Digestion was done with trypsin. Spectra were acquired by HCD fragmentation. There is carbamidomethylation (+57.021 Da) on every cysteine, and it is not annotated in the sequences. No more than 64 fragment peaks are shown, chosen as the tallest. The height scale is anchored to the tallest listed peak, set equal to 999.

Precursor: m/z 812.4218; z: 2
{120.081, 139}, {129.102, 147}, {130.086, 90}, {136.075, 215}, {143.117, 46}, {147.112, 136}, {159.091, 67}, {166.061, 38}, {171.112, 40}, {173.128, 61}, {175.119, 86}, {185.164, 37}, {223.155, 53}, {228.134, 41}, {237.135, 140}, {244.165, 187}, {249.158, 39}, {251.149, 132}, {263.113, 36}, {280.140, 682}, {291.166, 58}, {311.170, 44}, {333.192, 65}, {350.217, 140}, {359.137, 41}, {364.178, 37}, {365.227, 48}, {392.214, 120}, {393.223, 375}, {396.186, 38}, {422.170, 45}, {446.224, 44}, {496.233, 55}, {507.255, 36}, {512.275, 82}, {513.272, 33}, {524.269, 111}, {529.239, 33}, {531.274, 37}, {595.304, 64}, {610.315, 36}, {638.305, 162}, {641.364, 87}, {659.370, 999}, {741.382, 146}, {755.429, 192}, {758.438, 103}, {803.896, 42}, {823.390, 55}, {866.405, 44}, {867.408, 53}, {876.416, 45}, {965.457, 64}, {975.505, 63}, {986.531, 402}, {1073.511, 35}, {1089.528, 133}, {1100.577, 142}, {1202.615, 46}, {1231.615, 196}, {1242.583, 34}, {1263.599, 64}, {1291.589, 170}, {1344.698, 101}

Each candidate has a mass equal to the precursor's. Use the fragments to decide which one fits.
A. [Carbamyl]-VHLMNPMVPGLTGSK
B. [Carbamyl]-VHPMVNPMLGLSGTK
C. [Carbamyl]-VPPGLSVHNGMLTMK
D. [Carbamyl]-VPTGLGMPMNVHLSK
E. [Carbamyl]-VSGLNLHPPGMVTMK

Option A: [Carbamyl]-VHLMNPMVPGLTGSK. Number of matched b and y ions: 15 for A, 5 for B, 2 for C, 2 for D and 2 for E.

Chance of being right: 99%
Fragment ions: y1-H2O 129.10; y1-NH3 130.09; int. GL-CO 143.12; y1 147.11; int. GL 171.11; int. HL-CO 223.16; int. HL 251.15; b2 280.14; y3 291.17; a3 365.23; y4 392.21; b3 393.22; int. HLMN 496.23; b4 524.27; a5 610.32; b5 638.31; y7-H2O 641.36; y7 659.37; y14(2+) 741.38; y8 758.44; b7 866.41; y10 986.53; y11 1100.58; y12 1231.62; y13 1344.70